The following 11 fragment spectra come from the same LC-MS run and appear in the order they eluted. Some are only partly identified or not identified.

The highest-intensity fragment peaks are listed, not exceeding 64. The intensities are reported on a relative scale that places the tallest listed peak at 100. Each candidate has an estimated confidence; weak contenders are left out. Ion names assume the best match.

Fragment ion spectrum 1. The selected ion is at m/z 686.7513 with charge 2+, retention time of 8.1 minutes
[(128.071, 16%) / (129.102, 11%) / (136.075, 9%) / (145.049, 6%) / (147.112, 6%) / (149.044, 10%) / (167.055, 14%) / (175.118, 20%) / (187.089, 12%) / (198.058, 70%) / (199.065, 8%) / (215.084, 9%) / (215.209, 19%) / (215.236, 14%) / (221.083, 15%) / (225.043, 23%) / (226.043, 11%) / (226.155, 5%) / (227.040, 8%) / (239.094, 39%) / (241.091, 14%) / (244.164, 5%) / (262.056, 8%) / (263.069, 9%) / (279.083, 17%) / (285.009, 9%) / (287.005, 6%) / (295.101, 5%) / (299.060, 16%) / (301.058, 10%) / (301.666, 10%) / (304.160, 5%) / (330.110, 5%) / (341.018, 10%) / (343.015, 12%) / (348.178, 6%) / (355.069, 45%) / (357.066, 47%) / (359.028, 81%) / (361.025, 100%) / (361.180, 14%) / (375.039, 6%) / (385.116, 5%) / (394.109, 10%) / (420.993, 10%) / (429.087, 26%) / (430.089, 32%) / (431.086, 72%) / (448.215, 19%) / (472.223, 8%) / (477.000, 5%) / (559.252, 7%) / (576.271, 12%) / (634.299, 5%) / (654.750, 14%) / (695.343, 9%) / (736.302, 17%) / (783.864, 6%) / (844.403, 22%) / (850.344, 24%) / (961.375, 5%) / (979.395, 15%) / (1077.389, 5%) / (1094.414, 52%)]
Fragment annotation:
175.118 y1
215.084 b2-CH4SO
279.083 b2
304.160 y2
330.110 b3-CH4SO
361.180 y3
394.109 b3
448.215 y4
559.252 y5-NH3
576.271 y5
654.750 precursor-CH4SO^2+
736.302 y6
850.344 y7
961.375 y8-H2O
979.395 y8
1077.389 y9-NH3
1094.414 y9
Best hit: MM[Oxidation]DENC[Carbamidomethyl]QSGER, probability 0.75 / M[Oxidation]MDENC[Carbamidomethyl]QSGER, probability 0.25
From protein: WAP four-disulfide core domain protein 3 (Wfdc3, Q14AE4)
Neutral mass: 1371.488 Da

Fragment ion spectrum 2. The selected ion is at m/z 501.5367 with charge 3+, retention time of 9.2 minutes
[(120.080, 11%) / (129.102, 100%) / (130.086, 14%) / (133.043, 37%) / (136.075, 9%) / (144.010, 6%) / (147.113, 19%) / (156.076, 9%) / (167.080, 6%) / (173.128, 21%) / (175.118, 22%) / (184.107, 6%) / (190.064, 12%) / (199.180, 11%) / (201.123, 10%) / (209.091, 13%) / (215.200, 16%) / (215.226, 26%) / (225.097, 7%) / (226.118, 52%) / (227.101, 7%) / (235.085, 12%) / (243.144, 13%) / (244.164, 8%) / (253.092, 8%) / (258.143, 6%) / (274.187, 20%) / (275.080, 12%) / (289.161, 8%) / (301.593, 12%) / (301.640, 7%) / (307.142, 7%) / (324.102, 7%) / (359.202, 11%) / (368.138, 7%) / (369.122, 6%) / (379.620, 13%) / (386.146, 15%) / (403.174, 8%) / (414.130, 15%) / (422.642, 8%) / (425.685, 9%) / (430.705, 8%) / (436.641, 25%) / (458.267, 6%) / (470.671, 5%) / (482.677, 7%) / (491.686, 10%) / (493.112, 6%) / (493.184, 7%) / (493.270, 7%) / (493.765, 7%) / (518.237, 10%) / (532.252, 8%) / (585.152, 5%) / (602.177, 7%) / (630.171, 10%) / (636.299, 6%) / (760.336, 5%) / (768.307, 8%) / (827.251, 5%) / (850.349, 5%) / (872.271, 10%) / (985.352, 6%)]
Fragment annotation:
133.043 a1
244.164 y2
379.620 b5^2+
436.641 b6^2+
493.112 b3
493.184 b7^2+
518.237 y4
602.177 a4
630.171 b4
872.271 b6
985.352 b7
Best hit: C[Carbamidomethyl]C[Carbamidomethyl]D[Carbamidomethyl]HQNLC[Carbamidomethyl]NKP, probability 0.55 / C[Carbamidomethyl]C[Carbamidomethyl]DH[Carbamidomethyl]QNLC[Carbamidomethyl]NKP, probability 0.20 / none of these, probability 0.25
Neutral mass: 1501.588 Da

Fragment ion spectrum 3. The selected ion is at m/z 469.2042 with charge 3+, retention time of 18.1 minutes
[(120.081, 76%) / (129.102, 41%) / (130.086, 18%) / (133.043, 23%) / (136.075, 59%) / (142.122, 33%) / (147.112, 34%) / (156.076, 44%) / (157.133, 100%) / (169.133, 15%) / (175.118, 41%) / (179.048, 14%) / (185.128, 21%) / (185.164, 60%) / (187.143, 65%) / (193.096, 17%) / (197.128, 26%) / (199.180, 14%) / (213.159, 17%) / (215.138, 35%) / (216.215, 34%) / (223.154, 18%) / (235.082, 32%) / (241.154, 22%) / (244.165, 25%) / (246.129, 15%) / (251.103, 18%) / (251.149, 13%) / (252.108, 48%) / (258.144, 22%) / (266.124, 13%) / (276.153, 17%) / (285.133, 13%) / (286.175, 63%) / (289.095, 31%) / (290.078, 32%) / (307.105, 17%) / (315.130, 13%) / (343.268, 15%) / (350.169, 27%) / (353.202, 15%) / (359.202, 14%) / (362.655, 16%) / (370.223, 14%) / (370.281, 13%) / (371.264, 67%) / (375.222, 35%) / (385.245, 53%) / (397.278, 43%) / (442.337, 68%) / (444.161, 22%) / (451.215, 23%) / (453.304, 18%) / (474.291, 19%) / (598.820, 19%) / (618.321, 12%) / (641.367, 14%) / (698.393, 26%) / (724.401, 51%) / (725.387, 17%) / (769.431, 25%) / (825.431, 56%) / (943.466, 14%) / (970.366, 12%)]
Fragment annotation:
120.081 F immonium
133.043 C(cam) immonium
136.075 Y immonium
157.133 a2
179.048 y1
185.128 b2
289.095 y2-H2O
290.078 y2-NH3
307.105 y2
444.161 y3
970.366 y7
Best hit: ALNHSEYFHQC[Carbamidomethyl], probability 0.75 / none of these, probability 0.25
Neutral mass: 1404.591 Da

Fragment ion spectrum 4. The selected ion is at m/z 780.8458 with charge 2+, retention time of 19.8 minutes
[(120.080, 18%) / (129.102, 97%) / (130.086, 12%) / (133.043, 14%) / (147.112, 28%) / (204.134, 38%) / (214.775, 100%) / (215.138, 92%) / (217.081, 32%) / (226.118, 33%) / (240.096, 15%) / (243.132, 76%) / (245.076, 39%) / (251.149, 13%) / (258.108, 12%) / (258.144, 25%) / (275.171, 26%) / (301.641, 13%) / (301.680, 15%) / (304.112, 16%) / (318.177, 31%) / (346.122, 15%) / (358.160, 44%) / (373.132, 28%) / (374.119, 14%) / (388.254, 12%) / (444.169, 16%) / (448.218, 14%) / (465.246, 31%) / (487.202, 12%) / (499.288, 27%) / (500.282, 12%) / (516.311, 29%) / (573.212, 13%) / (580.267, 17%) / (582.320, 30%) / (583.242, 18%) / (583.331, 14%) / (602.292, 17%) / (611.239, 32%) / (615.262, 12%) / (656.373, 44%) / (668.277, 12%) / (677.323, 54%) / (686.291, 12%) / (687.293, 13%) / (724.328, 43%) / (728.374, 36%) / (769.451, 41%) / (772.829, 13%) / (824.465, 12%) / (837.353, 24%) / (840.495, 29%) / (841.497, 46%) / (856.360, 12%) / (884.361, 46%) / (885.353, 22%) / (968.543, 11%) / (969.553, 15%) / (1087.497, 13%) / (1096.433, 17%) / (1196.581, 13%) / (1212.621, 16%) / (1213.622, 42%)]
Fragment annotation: nothing assigned
Best hit: unassigned
Neutral mass: 1559.677 Da

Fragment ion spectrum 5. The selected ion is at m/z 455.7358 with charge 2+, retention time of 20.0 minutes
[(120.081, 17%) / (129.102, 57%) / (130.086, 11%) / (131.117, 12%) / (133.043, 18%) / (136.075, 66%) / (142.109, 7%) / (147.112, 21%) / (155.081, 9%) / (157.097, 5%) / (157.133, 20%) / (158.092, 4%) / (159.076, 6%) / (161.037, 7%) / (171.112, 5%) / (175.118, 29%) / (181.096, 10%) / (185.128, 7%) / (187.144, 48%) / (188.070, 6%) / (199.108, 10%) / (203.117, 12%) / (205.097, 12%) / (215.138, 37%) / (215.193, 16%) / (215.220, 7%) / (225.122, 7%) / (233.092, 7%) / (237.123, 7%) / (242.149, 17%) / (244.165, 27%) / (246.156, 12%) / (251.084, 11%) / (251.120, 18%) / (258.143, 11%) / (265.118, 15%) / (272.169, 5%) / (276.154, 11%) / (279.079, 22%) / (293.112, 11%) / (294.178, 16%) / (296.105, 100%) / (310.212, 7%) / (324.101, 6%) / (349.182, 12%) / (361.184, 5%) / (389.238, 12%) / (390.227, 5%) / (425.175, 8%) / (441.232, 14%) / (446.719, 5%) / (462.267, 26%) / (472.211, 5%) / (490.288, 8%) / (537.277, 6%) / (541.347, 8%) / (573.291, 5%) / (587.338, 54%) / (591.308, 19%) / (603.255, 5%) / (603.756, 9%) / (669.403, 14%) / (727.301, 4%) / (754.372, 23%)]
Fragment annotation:
129.102 a2
136.075 Y immonium
157.097 b2
158.092 y1-NH3
175.118 y1
349.182 y3
462.267 y4
591.308 y5
754.372 y6
Best hit: GVYELSSR, probability 0.85 / none of these, probability 0.15
Monoisotopic mass: 909.4556 Da
Error: +1.6 ppm
Neutral mass: 909.457 Da
Order taken from the database: G1-V2

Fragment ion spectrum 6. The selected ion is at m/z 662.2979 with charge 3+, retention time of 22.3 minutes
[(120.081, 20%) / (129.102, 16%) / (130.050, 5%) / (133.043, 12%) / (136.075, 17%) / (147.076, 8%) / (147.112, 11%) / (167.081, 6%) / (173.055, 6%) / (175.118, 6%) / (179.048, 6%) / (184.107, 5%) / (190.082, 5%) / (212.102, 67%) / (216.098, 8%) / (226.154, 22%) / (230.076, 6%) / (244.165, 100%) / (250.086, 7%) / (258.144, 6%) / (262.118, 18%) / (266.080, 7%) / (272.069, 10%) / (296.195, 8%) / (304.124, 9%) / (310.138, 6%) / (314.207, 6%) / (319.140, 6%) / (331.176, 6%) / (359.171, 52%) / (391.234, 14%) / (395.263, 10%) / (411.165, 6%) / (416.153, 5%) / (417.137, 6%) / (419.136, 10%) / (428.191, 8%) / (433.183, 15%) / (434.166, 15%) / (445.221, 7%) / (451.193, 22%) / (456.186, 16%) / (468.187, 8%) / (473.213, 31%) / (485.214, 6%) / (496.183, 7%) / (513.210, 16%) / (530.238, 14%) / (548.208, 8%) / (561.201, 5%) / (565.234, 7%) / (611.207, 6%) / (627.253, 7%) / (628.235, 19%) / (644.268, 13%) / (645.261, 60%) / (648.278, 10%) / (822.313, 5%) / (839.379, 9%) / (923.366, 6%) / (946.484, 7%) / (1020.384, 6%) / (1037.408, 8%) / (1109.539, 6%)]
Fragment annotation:
120.081 F immonium
130.050 y1-NH3
133.043 C(cam) immonium
136.075 Y immonium
147.076 y1
226.154 b2
310.138 y2
648.278 b5
839.379 y7
Best hit: KPDFC[Carbamidomethyl]PLQC[Carbamidomethyl]PAHSHYQ, probability 0.60 / none of these, probability 0.40
Neutral mass: 1983.872 Da

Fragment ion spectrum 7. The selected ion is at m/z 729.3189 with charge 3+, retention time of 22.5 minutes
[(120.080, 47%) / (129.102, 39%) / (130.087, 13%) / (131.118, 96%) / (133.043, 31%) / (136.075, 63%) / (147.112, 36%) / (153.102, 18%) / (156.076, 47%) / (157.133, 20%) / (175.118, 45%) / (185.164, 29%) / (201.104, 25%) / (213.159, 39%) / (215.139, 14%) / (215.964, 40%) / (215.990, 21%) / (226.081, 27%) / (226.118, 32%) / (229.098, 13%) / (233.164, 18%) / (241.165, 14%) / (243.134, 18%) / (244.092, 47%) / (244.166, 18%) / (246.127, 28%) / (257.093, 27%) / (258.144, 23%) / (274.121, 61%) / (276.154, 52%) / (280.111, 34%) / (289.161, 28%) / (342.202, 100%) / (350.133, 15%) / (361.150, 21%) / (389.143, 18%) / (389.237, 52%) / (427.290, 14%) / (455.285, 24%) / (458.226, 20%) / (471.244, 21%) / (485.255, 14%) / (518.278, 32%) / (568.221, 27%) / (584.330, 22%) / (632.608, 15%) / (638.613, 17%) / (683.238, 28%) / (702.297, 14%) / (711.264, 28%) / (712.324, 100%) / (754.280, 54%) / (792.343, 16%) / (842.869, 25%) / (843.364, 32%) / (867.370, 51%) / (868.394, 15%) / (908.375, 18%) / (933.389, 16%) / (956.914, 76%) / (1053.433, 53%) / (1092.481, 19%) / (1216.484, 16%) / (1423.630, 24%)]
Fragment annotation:
133.043 C(cam) immonium
136.075 Y immonium
175.118 y1
246.127 a2
274.121 b2
712.324 y11^2+
792.343 y12^2+
842.869 y13^2+
843.364 y13^2+ iso1
868.394 y6
908.375 y14^2+
933.389 b15-H2O^2+
956.914 y15^2+
1092.481 y8
1423.630 y11
Best hit: LC[Carbamidomethyl]PMTC[Carbamidomethyl]PPHSHYELC[Carbamidomethyl]QR, probability 0.99
Monoisotopic mass: 2184.9326 Da
Error: +1.1 ppm
From protein: Mucin-2 (Fcgbpl1, E9PVG8)
Neutral mass: 2184.935 Da
Order taken from the database: L1-C2, P7-H9, S10-H11, Y12-Q16

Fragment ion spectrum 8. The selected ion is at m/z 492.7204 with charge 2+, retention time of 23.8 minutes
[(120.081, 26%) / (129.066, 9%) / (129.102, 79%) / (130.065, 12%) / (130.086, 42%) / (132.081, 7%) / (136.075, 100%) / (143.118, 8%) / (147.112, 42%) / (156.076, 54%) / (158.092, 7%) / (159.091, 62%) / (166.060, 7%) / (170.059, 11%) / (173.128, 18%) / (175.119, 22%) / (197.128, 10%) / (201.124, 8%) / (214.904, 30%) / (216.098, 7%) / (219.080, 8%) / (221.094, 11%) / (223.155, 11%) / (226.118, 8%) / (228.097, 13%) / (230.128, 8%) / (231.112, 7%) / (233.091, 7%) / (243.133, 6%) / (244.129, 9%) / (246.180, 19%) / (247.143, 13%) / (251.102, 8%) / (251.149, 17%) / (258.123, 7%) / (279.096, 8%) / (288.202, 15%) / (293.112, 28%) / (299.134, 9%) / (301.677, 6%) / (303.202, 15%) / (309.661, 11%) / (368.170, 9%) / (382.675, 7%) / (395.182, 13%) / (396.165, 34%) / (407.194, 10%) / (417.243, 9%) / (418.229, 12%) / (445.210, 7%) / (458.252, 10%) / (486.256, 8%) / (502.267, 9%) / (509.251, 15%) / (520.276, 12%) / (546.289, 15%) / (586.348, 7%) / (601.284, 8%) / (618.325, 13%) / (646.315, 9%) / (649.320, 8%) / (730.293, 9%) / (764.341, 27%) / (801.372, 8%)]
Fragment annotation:
136.075 Y immonium
221.094 y2
251.102 a2
279.096 b2
382.675 b6^2+
407.194 b3
502.267 b4-H2O
520.276 b4
649.320 b5
764.341 b6
Best hit: YDKIEDMA, probability 0.60 / none of these, probability 0.40
Neutral mass: 983.426 Da

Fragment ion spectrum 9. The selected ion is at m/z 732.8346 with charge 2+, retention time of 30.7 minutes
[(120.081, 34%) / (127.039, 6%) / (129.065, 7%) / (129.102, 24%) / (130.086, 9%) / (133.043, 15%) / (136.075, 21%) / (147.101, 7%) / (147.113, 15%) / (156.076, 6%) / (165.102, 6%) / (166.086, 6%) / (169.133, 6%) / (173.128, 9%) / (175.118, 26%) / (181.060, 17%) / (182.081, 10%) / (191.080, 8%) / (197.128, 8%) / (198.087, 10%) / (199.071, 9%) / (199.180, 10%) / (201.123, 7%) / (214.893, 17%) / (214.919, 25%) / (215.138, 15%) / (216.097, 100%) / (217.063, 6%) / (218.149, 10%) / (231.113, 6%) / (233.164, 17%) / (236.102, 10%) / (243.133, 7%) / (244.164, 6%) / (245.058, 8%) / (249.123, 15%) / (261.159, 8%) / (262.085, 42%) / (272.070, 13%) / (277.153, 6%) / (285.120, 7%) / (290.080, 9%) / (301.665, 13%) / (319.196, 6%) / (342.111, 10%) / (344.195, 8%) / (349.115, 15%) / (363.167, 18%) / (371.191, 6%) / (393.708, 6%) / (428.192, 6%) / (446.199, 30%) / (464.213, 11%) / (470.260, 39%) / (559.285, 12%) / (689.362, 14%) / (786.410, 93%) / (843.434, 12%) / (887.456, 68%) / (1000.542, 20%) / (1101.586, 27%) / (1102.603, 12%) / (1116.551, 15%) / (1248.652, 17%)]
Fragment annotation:
129.102 y1-H2O
130.086 y1-NH3
147.113 y1
198.087 b2-CH4SO
201.123 y2-NH3
218.149 y2
245.058 b2-NH3
262.085 b2
285.120 b3-CH4SO
349.115 b3
689.362 y6
1116.551 y10
Best hit: M[Oxidation]NSPMAQADWVAK, probability 0.80 / none of these, probability 0.20
Neutral mass: 1463.655 Da

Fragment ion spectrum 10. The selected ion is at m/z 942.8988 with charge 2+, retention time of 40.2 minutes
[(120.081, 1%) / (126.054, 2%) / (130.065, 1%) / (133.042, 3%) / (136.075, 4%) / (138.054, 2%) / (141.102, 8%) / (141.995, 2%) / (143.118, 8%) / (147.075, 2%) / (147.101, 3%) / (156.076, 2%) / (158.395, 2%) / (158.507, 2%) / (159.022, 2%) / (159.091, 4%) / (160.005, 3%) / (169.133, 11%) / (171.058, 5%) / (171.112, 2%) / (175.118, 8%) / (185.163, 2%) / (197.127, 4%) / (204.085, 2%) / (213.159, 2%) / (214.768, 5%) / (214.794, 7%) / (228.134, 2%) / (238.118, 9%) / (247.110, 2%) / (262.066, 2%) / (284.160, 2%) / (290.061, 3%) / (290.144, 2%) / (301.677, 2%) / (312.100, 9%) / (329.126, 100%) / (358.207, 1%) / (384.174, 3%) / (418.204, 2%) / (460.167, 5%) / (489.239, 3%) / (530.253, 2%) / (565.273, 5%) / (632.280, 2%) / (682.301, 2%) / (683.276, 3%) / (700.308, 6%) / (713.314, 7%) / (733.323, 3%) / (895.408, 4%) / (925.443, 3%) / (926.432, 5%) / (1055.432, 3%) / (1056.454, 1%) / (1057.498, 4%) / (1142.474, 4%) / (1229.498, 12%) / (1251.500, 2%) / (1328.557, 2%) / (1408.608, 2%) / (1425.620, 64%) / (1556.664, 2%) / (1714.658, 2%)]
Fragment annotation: nothing assigned
Best hit: unassigned
Neutral mass: 1883.783 Da

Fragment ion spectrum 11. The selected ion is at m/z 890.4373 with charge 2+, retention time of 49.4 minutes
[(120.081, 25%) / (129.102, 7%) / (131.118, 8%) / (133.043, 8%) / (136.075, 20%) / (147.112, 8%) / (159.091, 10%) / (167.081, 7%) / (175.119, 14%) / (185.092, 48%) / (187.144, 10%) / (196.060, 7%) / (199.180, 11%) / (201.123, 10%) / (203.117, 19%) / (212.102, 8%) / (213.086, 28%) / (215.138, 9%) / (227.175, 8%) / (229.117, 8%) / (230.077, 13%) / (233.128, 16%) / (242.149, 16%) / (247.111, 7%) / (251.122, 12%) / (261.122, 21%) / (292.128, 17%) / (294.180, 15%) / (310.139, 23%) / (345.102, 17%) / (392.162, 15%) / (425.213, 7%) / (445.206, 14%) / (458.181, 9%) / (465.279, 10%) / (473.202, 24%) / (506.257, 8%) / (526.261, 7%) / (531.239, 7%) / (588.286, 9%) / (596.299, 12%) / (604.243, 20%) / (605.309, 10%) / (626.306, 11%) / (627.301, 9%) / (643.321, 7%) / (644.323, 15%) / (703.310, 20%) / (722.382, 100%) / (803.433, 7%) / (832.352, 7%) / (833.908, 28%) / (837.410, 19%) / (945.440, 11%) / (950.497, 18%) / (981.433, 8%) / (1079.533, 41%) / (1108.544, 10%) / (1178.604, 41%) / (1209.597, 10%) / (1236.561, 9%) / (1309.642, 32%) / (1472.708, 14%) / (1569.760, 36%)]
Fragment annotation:
129.102 y1-H2O
147.112 y1
159.091 W immonium
242.149 b2
981.433 y8
Best hit: IQTLDDLTWMDAETK, probability 0.20 / MHRTQGSFPQDTFVK as its M+1 isotope, probability 0.05 / none of these, probability 0.75
Neutral mass: 1778.860 Da

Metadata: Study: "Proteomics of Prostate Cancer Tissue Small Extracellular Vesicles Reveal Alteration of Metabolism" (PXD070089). Biological source: Mus musculus. Conditions of this sample: material: prostate tissue small extracellular vesicles; extract: ultracentrifugation with iodixanol density cushion. The digestion used trypsin. How were the spectra acquired? On Q Exactive HF, using HCD.